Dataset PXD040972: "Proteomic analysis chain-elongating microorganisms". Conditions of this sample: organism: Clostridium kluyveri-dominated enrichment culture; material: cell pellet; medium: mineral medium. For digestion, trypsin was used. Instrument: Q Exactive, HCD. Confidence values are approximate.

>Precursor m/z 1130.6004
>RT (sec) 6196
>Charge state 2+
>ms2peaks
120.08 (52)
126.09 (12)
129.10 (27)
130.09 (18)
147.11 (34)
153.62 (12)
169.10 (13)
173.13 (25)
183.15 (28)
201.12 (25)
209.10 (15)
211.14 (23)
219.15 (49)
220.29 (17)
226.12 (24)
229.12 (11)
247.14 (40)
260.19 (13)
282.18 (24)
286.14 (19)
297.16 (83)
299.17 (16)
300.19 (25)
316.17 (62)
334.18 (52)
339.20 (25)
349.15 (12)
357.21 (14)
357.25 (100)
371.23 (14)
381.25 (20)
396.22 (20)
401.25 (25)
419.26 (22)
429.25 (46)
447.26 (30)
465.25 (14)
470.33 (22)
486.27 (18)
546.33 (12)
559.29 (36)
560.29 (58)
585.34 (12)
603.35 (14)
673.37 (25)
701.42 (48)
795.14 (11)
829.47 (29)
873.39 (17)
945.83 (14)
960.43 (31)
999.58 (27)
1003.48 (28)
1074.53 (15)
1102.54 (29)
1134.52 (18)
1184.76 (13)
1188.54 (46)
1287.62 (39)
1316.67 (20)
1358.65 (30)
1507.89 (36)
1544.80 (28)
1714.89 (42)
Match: FVSLVGIDLSGNDTDEKIPIK
Estimated confidence: 90%
Mods: none; Error: -6.0 ppm; Share of listed intensity explained: 44%; Backbone bonds with an ion: 11 of 20; Observed mass: 2259.186 Da; Order not shown by the fragments: F1-V2, D8-L9, S10-K17
Fragment ions:
147.11 → y1
260.19 → y2
357.25 → y3
470.33 → y4
1316.67 → y12
1544.80 → y14
1714.89 → y16
247.14 → b2
334.18 → b3
447.26 → b4
546.33 → b5
603.35 → b6
129.10 → y1-H2O
130.09 → y1-NH3
316.17 → b3-H2O
429.25 → b4-H2O
585.34 → b6-H2O
219.15 → a2
419.26 → a4
282.18 → int(VSL-H2O)
286.14 → int(GID)
300.19 → int(VSL)
357.21 → int(SLVG)
371.23 → int(EKI)
120.08 → immonium F